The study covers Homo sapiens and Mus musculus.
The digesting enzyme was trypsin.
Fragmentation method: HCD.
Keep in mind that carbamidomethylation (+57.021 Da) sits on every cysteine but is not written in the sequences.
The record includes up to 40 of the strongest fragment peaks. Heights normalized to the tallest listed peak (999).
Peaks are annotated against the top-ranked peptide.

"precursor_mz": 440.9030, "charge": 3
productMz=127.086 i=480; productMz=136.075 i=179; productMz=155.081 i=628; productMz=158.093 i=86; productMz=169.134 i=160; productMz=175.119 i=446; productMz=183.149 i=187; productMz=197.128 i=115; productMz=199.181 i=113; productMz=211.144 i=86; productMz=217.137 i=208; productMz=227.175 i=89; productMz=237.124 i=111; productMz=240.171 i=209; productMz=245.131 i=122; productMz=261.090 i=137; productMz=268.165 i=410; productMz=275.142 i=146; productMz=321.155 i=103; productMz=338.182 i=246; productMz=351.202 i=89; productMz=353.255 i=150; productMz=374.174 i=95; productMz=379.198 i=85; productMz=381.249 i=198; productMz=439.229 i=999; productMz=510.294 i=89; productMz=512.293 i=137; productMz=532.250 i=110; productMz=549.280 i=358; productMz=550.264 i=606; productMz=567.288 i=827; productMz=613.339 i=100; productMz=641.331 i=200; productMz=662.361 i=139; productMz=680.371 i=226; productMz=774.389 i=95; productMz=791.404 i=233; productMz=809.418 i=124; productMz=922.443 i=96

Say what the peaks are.
439.229	y3
567.288	y4
155.081	b2
550.264	y4-NH3
127.086	a2
175.119	y1
268.165	b3
549.280	y4-H2O
338.182	y2
791.404	y6-H2O
680.371	y5
240.171	a3
217.137	internal LM-CO
641.331	b6
381.249	b4
183.149	internal PI-CO
136.075	imm Y
353.255	a4
275.142	y4-H2O^2
662.361	y5-H2O
512.293	b5
261.090	internal ME
809.418	y6
245.131	internal LM
199.181	internal IL-CO
321.155	y2-NH3
613.339	a6
922.443	y7-H2O
374.174	internal LME
227.175	internal IL
211.144	internal PI
158.093	y1-NH3

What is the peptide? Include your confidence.
GPILMELQTYR
Probability: 99%